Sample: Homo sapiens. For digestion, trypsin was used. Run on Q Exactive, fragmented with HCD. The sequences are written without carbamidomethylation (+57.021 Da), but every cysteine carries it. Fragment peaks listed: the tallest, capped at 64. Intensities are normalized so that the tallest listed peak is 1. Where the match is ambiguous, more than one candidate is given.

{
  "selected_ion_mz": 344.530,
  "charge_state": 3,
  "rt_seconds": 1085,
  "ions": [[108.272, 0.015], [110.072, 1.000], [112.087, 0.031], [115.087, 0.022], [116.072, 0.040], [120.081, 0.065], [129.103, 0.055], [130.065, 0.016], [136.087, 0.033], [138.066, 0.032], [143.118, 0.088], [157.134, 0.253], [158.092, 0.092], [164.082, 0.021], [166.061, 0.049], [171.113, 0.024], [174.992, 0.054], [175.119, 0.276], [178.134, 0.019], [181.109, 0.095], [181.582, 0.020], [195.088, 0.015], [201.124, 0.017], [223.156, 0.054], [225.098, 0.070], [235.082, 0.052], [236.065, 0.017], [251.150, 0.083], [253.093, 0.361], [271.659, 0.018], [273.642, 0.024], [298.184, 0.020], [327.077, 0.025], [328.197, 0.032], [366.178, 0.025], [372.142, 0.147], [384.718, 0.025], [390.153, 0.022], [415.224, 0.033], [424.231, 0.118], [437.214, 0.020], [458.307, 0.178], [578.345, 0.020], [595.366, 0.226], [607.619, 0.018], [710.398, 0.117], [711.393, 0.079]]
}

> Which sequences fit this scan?
ALHDHLGLR 99%

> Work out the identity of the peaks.
175.119 -> y1, 458.307 -> y4, 595.366 -> y5, 298.184 -> y5²⁺, 710.398 -> y6, 424.231 -> y7²⁺, 437.214 -> b4, 158.092 -> y1-NH3, 328.197 -> y3-NH3, 578.345 -> y5-NH3, 415.224 -> y7-H2O²⁺, 157.134 -> a2, 143.118 -> int. LG-CO, 171.113 -> int. LG, 223.156 -> int. LH-CO, 225.098 -> int. HD-CO, 251.150 -> int. LH, 253.093 -> int. HD, 366.178 -> int. LHD, 390.153 -> int. HDH, 110.072 -> immonium H, 112.087 -> immonium R-NH3

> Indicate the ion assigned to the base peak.
Peak m/z 110.072 -> immonium H: the immonium ion of histidine.

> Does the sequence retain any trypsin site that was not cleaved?
There are none.